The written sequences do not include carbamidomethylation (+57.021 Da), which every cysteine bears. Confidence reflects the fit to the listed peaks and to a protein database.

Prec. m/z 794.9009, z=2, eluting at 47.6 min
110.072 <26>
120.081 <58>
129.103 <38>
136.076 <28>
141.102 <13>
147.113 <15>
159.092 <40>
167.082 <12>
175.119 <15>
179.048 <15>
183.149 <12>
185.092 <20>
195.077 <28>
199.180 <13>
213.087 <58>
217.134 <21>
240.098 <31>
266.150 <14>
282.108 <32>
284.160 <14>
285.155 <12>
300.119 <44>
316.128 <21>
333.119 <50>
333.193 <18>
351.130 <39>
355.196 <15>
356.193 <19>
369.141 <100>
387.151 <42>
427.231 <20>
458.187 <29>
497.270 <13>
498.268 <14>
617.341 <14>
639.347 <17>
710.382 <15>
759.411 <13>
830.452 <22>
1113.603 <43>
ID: [+42.0106]-STSSAPSVAAAAAAAWK [0.90]
Mods: acetylation on the N-terminus
Elemental formula: C69H109N19O24
Calculated monoisotopic mass: 1587.7893 Da
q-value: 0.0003
Neutral mass: 1587.787 Da
Ions assigned:
129.103  y1-18
147.113  y1
159.092  imm(W)
213.087  b2-18
266.150  internal PSV-18
284.160  internal PSV
285.155  internal AAAA
300.119  b3-18
333.193  y2
355.196  internal APSV
387.151  b4-18
458.187  b5-18
497.270  internal PSVAAA
617.341  y6
759.411  y8
830.452  y9
1113.603  y12

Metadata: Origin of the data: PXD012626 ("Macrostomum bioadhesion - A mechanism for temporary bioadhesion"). The specimen is from Macrostomum lignano. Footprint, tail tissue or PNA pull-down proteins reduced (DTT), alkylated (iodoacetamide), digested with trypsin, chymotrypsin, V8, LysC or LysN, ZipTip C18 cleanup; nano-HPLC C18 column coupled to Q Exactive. Proteolytic enzyme: trypsin. Fragment spectra were generated by HCD and measured on Q Exactive.